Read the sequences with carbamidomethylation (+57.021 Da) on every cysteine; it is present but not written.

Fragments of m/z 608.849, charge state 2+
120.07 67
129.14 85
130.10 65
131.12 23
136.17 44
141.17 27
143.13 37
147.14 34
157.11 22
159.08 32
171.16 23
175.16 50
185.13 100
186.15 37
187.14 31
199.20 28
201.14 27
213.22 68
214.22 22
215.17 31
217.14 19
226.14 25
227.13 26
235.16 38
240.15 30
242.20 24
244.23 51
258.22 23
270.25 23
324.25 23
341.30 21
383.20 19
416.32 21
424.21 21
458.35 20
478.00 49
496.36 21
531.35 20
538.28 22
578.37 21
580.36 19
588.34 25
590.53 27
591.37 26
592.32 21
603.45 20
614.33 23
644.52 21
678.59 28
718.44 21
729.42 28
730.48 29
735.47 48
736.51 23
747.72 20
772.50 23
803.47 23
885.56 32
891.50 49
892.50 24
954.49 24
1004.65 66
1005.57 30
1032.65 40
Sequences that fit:
1. IVLGVFGDTAPK, confident, 99%
Modified residues: none; Theoretical neutral mass: 1215.6863 Da; Intensity explained: 38%; Backbone bonds with an ion: 9 of 11; From protein: Peptidyl-prolyl cis-trans isomerase (A0A913XIC7); Location: 42-53; Order not shown by the fragments: I1-V2, T9-A10
Peak assignments: 185.13 (a(2)) | 129.14 (y(1)-H2O) | 213.22 (b(2)) | 120.07 (Imm-F) | 1004.65 (y(10)) | 244.23 (y(2)) | 891.50 (y(9)) | 735.47 (y(7)) | 147.14 (y(1)) | 1005.57 (y(10) isotope) | 226.14 (y(2)-H2O) | 588.34 (y(6)) | 892.50 (y(9) isotope) | 736.51 (y(7) isotope) | 416.32 (y(4)) | 718.44 (y(7)-NH3) | 531.35 (y(5)) | 383.20 (b(4))

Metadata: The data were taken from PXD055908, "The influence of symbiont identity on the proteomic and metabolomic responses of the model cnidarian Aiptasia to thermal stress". The sample under study is from Exaiptasia diaphana. Experimental condition: material: host tissue fraction (symbionts removed). Protease: trypsin. Peptides were fragmented with HCD and the spectra were recorded on Orbitrap Fusion Lumos. Expect fragment mass errors of up to 0.5 m/z.